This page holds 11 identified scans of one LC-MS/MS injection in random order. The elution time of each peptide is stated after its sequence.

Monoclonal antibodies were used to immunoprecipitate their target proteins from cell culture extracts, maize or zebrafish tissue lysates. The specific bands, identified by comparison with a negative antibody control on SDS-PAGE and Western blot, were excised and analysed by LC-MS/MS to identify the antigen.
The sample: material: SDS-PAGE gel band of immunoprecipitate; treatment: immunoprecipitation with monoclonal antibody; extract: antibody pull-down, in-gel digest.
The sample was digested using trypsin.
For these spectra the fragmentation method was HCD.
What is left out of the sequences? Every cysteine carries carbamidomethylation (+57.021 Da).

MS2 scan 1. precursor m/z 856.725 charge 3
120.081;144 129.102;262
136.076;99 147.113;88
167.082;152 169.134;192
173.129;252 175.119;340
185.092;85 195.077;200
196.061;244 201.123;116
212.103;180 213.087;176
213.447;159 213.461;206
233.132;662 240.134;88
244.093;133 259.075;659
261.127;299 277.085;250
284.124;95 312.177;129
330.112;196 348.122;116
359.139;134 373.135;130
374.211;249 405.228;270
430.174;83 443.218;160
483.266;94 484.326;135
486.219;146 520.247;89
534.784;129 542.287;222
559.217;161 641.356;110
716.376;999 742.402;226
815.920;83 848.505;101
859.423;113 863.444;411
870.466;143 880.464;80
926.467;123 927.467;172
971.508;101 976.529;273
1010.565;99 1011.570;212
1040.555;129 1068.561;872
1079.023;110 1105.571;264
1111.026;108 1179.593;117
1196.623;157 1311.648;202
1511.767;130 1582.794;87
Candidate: EM(+15.99)APNM(+15.99)AEWDQKELFPVDVMR
Reliability: almost certain
Annotation:
120.081 → imm(F)
175.119 → y1
213.087 → b2-CH4SO
259.075 → b2-H2O
277.085 → b2
284.124 → b3-CH4SO
330.112 → b3-H2O
348.122 → b3
359.139 → internal PNM(+15.99)
405.228 → y3
430.174 → internal WDQ
559.217 → b5
716.376 → y6
863.444 → y7
976.529 → y8
1079.023 → y18-CH4SO(2+)
1105.571 → y9
1111.026 → y18(2+)
Recorded at 51.2 min

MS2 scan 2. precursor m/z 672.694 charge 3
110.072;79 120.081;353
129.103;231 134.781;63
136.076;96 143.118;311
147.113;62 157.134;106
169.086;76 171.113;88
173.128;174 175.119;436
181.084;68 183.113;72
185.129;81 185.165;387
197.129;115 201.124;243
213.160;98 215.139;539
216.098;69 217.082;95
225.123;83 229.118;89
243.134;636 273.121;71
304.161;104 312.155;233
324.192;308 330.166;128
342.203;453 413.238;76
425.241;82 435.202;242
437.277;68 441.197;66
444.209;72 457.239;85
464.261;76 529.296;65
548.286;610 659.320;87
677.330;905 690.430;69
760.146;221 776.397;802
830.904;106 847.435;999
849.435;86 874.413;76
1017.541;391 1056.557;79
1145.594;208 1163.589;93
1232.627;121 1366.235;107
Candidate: ELVLSELSQGLAVELMER
Reliability: almost certain
Annotation:
143.118 → internal GL-CO
157.134 → internal LA-CO
171.113 → internal GL
173.128 → internal LS-CO
175.119 → y1
183.113 → internal LS-H2O
185.129 → internal LA
185.165 → internal LV-CO
201.124 → internal LS
213.160 → internal LV
215.139 → a2
216.098 → internal SQ
217.082 → internal SE
225.123 → b2-H2O
229.118 → internal VE
243.134 → b2
273.121 → internal SQG
304.161 → y2
324.192 → b3-H2O
330.166 → y5-H2O(2+)
342.203 → b3
413.238 → internal LAVE
435.202 → y3
437.277 → b4-H2O
548.286 → y4
659.320 → y5-H2O
677.330 → y5
776.397 → y6
847.435 → y7
1017.541 → y9
1056.557 → b10
1145.594 → y10
1232.627 → y11
Recorded at 65.5 min

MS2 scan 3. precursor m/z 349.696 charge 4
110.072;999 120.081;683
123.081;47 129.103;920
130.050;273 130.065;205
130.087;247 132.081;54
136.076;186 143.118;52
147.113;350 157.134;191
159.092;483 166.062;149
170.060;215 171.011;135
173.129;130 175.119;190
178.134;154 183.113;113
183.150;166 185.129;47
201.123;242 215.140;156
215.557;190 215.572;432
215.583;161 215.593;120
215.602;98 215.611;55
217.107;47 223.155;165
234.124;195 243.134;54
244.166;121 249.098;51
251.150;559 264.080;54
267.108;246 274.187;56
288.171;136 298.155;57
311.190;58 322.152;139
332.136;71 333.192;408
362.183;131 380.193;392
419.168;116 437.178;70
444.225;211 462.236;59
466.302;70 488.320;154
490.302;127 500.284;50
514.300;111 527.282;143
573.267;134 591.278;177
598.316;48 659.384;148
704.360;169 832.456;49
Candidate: ALHELKLEEWK
Reliability: almost certain
Annotation:
110.072 → imm(H)
129.103 → y1-H2O
130.087 → y1-NH3
147.113 → y1
157.134 → a2
159.092 → imm(W)
185.129 → b2
333.192 → y2
362.183 → internal LHE-H2O
380.193 → internal LHE
444.225 → y3-H2O
462.236 → y3
573.267 → y4-H2O
591.278 → y4
704.360 → y5
832.456 → y6
Recorded at 38.4 min

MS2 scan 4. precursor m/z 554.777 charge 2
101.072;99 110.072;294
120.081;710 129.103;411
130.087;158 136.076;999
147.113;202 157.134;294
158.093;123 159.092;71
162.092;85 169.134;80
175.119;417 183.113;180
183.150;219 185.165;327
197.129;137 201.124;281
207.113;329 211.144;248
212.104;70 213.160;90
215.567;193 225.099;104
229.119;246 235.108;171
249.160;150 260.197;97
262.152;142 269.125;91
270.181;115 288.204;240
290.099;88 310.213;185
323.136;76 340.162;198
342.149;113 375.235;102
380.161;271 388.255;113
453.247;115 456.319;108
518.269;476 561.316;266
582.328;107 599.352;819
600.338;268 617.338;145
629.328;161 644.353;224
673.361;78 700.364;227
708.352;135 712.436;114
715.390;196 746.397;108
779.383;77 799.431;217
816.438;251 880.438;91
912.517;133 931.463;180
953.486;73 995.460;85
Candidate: LDTAM(+15.99)WLSR
Reliability: almost certain
Annotation:
158.093 → y1-NH3
159.092 → imm(W)
175.119 → y1
201.124 → a2
229.119 → b2
262.152 → y2
375.235 → y3
561.316 → y4
644.353 → y5-CH4SO
708.352 → y5
715.390 → y6-CH4SO
779.383 → y6
816.438 → y7-CH4SO
880.438 → y7
931.463 → y8-CH4SO
995.460 → y8
Recorded at 42.1 min

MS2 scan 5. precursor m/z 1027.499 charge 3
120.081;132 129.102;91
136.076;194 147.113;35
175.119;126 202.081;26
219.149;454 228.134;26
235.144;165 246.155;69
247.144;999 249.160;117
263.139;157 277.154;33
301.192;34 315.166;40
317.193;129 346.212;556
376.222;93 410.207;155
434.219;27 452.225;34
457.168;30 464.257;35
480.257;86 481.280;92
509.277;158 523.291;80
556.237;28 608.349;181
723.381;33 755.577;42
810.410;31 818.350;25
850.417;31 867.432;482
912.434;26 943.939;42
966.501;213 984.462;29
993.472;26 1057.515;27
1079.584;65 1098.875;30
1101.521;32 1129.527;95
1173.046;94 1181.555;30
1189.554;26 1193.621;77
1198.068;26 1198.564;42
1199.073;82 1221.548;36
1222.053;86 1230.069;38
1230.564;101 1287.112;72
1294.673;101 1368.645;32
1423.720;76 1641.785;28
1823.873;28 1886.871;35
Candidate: VFVYINSGSGAVMNAM(+15.99)ETNLVGSDKYAAR
Reliability: highly likely
Next best: VFVYINSGSGAVM(+15.99)NAMETNLVGSDKYAAR, less likely
The site of the modification is ambiguous.
Annotation for the first candidate:
120.081 → imm(F)
136.076 → imm(Y)
175.119 → y1
202.081 → internal NS
219.149 → a2
228.134 → internal IN
235.144 → internal VY-CO
246.155 → y2
247.144 → b2
249.160 → internal YI-CO
263.139 → internal VY
277.154 → internal YI
315.166 → internal INS
317.193 → y3
346.212 → b3
376.222 → internal VYI
410.207 → internal FVY
434.219 → y8(2+)
480.257 → y4
481.280 → a4
509.277 → b4
523.291 → internal FVYI
608.349 → y5
723.381 → y6
810.410 → y7
867.432 → y8
912.434 → y26(3+)
943.939 → y17(2+)
966.501 → y9
984.462 → y18-H2O(2+)
993.472 → y18(2+)
1079.584 → y10
1129.527 → y22(2+)
1173.046 → y23(2+)
1193.621 → y11
1198.068 → y24-CH4SO(2+)
1198.564 → y24-CH4SO(2+) iso1
1199.073 → y24-CH4SO(2+) iso2
1221.548 → y24-NH3(2+)
1222.053 → y24-NH3(2+) iso1
1230.069 → y24(2+)
1230.564 → y24(2+) iso1
1294.673 → y12
1423.720 → y13
1641.785 → y15
1823.873 → b18-CH4SO
1886.871 → y17
Recorded at 47.0 min

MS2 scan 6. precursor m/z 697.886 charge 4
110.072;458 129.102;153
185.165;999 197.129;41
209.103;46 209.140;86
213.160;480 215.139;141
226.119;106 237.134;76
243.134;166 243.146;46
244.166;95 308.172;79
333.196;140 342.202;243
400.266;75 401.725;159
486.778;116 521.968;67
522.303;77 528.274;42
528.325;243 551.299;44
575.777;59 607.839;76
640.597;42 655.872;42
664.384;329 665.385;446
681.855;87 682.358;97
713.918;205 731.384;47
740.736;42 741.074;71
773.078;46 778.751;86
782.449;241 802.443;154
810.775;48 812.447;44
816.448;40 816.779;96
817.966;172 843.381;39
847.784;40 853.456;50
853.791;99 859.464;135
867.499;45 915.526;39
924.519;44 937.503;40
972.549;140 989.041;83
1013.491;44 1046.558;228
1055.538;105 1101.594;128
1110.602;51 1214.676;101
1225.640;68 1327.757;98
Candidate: VIELNKDENVAHVLLEGLHHQRPK
Reliability: almost certain
Annotation:
110.072 → imm(H)
129.102 → y1-H2O
185.165 → a2
209.103 → internal AH
209.140 → internal HV-CO
213.160 → b2
215.139 → internal IE-CO
237.134 → internal HV
243.134 → internal IE
243.146 → internal NK
244.166 → y2
308.172 → internal VAH
333.196 → y5(2+)
342.202 → b3
400.266 → y3
401.725 → y6(2+)
486.778 → y8(2+)
521.968 → y13(3+)
522.303 → y13(3+) iso1
528.274 → b9(2+)
528.325 → y4
551.299 → y9(2+)
607.839 → y10(2+)
655.872 → y11-NH3(2+)
664.384 → y11(2+)
665.385 → y5
681.855 → b12(2+)
682.358 → b12(2+) iso1
713.918 → y12(2+)
731.384 → b13(2+)
740.736 → y19(3+)
741.074 → y19(3+) iso1
778.751 → y20(3+)
782.449 → y13(2+)
802.443 → y6
812.447 → b7
816.448 → y21(3+)
816.779 → y21(3+) iso1
817.966 → y14(2+)
859.464 → y22(3+)
867.499 → y15(2+)
915.526 → y7
924.519 → y16(2+)
937.503 → b17(2+)
972.549 → y8
989.041 → y17(2+)
1046.558 → y18(2+)
1055.538 → b9
1101.594 → y9
1110.602 → y19(2+)
1214.676 → y10
1225.640 → b11
1327.757 → y11
Recorded at 46.9 min

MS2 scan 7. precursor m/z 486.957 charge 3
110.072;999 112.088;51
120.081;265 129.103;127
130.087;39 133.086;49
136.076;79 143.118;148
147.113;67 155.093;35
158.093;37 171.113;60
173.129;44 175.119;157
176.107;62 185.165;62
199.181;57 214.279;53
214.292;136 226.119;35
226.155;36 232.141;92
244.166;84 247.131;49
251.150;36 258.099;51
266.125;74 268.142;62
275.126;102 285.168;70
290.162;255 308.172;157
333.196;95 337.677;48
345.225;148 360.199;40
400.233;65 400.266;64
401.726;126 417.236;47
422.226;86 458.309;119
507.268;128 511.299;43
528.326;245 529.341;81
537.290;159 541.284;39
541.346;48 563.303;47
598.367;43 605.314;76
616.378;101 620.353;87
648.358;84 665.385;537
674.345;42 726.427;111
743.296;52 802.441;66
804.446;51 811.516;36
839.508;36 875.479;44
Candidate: RLLSAGQLLFQGR
Reliability: almost certain
Annotation:
112.088 → imm(R-NH3)
120.081 → imm(F)
158.093 → y1-NH3
175.119 → y1
232.141 → y2
360.199 → y3
507.268 → y4
541.346 → b5
598.367 → b6
620.353 → y5
726.427 → b7
811.516 → a8
839.508 → b8
Recorded at 46.7 min

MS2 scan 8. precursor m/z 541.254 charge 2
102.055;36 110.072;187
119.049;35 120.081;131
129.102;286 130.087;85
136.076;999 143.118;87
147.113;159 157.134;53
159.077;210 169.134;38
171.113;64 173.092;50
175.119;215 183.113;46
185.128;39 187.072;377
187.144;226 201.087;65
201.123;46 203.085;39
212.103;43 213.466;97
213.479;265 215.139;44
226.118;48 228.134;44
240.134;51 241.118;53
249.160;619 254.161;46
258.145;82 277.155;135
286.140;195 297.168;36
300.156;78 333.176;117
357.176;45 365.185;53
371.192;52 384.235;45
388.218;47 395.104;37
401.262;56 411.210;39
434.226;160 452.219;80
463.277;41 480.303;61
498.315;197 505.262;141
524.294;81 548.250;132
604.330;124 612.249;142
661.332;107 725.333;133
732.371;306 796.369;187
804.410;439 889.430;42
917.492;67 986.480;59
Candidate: DAVALCSM(+15.99)AK
Reliability: almost certain
Annotation:
129.102 → y1-H2O
130.087 → y1-NH3
147.113 → y1
159.077 → a2
187.072 → b2
201.123 → y2-NH3
258.145 → a3
286.140 → b3
357.176 → b4
365.185 → y3
388.218 → y4-CH4SO
395.104 → internal CSM(+15.99)
452.219 → y4
548.250 → y5-CH4SO
612.249 → y5
661.332 → y6-CH4SO
725.333 → y6
732.371 → y7-CH4SO
796.369 → y7
Recorded at 30.6 min

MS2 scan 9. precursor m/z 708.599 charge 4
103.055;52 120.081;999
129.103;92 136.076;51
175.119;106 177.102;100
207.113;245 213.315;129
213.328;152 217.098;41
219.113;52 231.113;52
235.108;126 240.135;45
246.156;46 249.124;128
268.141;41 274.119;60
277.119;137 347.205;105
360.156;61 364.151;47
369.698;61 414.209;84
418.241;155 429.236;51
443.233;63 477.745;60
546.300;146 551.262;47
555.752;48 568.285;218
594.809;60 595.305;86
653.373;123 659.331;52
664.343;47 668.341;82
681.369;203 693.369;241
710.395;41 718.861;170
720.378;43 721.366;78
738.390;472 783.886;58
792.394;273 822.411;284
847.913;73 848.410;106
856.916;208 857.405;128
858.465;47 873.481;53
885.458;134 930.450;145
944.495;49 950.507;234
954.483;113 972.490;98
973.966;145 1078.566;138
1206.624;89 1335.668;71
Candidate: QREPGLGFSFEFTEQQKEFQATAR
Reliability: almost certain
Annotation:
120.081 → imm(F)
175.119 → y1
207.113 → internal FS-CO
217.098 → internal FS-H2O
231.113 → internal FT-H2O
235.108 → internal FS
246.156 → y2
249.124 → internal FT
268.141 → b2-NH3
277.119 → internal FE
347.205 → y3
364.151 → internal SFE
369.698 → b7(2+)
414.209 → b3
418.241 → y4
443.233 → b8(2+)
477.745 → b9-H2O(2+)
546.300 → y5
551.262 → b5-NH3
568.285 → b5
594.809 → y10-H2O(2+)
595.305 → y10-NH3(2+)
653.373 → a6
659.331 → y11-H2O(2+)
664.343 → b6-NH3
668.341 → y11(2+)
681.369 → b6
693.369 → y6
710.395 → a7
718.861 → y12(2+)
720.378 → b7-H2O
721.366 → b7-NH3
738.390 → b7
783.886 → y13-NH3(2+)
792.394 → y13(2+)
822.411 → y7
847.913 → y14-H2O(2+)
848.410 → y14-NH3(2+)
856.916 → y14(2+)
885.458 → b8
930.450 → y15(2+)
944.495 → a9
950.507 → y8
954.483 → b9-H2O
972.490 → b9
973.966 → y16(2+)
1078.566 → y9
1206.624 → y10
1335.668 → y11
Recorded at 48.1 min

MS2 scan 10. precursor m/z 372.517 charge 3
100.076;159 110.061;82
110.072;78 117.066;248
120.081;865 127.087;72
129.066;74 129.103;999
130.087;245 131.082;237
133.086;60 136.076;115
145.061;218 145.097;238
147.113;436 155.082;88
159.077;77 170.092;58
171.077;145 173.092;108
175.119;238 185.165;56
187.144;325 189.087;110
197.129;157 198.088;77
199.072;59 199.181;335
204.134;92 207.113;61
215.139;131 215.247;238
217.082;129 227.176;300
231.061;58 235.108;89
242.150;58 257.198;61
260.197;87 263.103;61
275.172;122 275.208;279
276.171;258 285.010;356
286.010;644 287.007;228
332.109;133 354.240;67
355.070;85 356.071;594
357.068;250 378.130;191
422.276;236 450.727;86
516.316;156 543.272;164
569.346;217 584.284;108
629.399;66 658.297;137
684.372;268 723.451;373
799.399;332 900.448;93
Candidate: GSATDDFFKK
Reliability: almost certain
Annotation:
117.066 → a2
120.081 → imm(F)
129.103 → y1-H2O
130.087 → y1-NH3
145.061 → b2
147.113 → y1
198.088 → b3-H2O
257.198 → y2-H2O
275.208 → y2
332.109 → internal TDD
378.130 → internal DDF
422.276 → y3
450.727 → y7(2+)
569.346 → y4
684.372 → y5
799.399 → y6
900.448 → y7
Recorded at 32.7 min

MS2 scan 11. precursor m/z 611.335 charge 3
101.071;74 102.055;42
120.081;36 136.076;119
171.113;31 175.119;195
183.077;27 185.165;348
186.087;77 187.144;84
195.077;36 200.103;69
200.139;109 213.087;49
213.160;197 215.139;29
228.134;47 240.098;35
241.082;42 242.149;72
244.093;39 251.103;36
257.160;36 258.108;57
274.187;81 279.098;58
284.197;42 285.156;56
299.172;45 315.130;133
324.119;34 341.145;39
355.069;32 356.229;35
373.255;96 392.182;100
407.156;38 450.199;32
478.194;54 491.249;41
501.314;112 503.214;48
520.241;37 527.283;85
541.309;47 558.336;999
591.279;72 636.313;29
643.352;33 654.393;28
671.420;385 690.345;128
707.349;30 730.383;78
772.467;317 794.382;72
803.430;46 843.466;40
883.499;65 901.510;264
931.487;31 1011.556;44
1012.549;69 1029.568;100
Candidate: LVAQDYLQETLGQVVR
Reliability: almost certain
Annotation:
101.071 → imm(Q)
102.055 → imm(E)
136.076 → imm(Y)
171.113 → internal VA
175.119 → y1
185.165 → a2
186.087 → internal GQ
187.144 → internal TL-CO
200.103 → internal AQ
213.160 → b2
215.139 → internal TL
240.098 → internal QE-H2O
242.149 → internal LQ
244.093 → internal QD
251.103 → internal DY-CO
257.160 → y2-NH3
258.108 → internal QE
274.187 → y2
279.098 → internal DY
284.197 → b3
285.156 → internal GQV
315.130 → internal AQD
356.229 → y3-NH3
373.255 → y3
392.182 → internal DYL
407.156 → internal QDY
478.194 → internal AQDY
501.314 → y4
520.241 → internal QDYL
527.283 → b5
541.309 → y5-NH3
558.336 → y5
654.393 → y6-NH3
671.420 → y6
690.345 → b6
772.467 → y7
803.430 → b7
883.499 → y8-H2O
901.510 → y8
931.487 → b8
1011.556 → y9-H2O
1012.549 → y9-NH3
1029.568 → y9
Probable co-eluting peptide: NIANPTAMLLSASNM(+15.99)LR, 3+, precursor 611.65. Ions: b2 228.134, b3 299.172, y5 636.313, y6 707.349, y7 794.382
Recorded at 55.6 min